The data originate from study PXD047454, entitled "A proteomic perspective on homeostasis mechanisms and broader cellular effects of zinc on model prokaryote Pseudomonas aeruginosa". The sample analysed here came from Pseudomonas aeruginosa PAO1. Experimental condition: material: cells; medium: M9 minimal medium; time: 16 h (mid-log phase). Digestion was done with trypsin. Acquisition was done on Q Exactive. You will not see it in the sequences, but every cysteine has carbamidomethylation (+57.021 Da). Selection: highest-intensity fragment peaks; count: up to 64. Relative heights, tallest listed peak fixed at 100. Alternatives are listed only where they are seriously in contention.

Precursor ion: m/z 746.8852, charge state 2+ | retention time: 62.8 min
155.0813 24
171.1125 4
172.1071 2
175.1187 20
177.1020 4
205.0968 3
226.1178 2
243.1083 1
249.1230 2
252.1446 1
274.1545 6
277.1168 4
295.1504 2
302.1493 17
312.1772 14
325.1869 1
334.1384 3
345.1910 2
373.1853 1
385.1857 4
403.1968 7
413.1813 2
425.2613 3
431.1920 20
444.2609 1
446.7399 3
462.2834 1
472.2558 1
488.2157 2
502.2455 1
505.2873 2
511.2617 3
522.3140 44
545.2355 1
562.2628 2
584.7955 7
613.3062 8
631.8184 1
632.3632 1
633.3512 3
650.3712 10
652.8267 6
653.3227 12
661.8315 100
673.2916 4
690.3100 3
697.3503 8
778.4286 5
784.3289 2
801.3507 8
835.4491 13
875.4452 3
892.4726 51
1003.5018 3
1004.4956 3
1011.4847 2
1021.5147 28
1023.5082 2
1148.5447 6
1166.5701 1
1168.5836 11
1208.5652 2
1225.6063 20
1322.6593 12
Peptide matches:
1) VAPGFEGGQQPLHR	99%
Modified residues: none
Intensity explained: 89%
Measured neutral mass: 1491.756 Da
Fragment assignments: 155.0813 (internal-PG), 171.1125 (b2+), 175.1187 (y1+), 177.1020 (internal-GF-CO), 205.0968 (internal-GF), 226.1178 (internal-QP), 243.1083 (internal-GGQ), 249.1230 (internal-FE-CO), 277.1168 (internal-FE), 295.1504 (y2-NH3+), 302.1493 (internal-PGF), 312.1772 (y2+), 325.1869 (b4+), 334.1384 (internal-GFE), 373.1853 (internal-APGF), 425.2613 (y3+), 431.1920 (internal-PGFE), 444.2609 (a5+), 446.7399 (y8++), 472.2558 (b5+), 488.2157 (internal-PGFEG), 505.2873 (y4-NH3+), 511.2617 (y9++), 522.3140 (y4+), 545.2355 (internal-PGFEGG), 584.7955 (y10++), 613.3062 (y11++), 633.3512 (y5-NH3+), 650.3712 (y5+), 652.8267 (y12-H2O++), 653.3227 (y12-NH3++), 661.8315 (y12++), 697.3503 (y13++), 778.4286 (y6+), 835.4491 (y7+), 875.4452 (y8-NH3+), 892.4726 (y8+), 1003.5018 (y9-H2O+), 1004.4956 (y9-NH3+), 1021.5147 (y9+), 1168.5836 (y10+), 1225.6063 (y11+), 1322.6593 (y12+)